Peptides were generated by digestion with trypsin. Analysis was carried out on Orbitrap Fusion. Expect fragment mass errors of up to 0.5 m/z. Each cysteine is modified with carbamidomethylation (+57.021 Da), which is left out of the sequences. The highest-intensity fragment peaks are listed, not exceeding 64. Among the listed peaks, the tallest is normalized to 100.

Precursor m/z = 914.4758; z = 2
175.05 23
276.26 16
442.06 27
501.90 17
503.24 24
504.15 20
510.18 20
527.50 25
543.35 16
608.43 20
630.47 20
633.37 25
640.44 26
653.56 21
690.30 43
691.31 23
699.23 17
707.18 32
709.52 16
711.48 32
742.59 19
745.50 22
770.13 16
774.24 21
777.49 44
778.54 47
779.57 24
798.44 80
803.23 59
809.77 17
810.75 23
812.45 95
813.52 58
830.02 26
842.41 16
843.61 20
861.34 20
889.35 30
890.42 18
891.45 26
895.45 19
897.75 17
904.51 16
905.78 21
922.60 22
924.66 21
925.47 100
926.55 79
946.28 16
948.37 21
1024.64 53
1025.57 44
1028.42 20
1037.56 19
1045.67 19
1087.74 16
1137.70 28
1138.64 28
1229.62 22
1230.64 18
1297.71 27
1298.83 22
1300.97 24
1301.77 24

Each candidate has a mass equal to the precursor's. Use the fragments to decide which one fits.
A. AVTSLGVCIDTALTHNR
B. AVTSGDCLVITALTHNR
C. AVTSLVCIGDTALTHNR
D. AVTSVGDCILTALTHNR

B
Count the b and y ions that match: 8 for A, 14 for B, 8 for C and 10 for D.

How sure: almost certain
Fragment matches:
* 175.05 = y(1)
* 503.24 = a(6)
* 640.44 = y(5)
* 691.31 = b(7)
* 707.18 = y(12)²⁺
* 711.48 = y(6)
* 812.45 = y(7)
* 813.52 = y(7)+i
* 905.78 = precursor-H2O²⁺
* 925.47 = y(8)
* 1024.64 = y(9)
* 1137.70 = y(10)
* 1297.71 = y(11)
* 1298.83 = y(11)+i
* 1301.77 = b(13)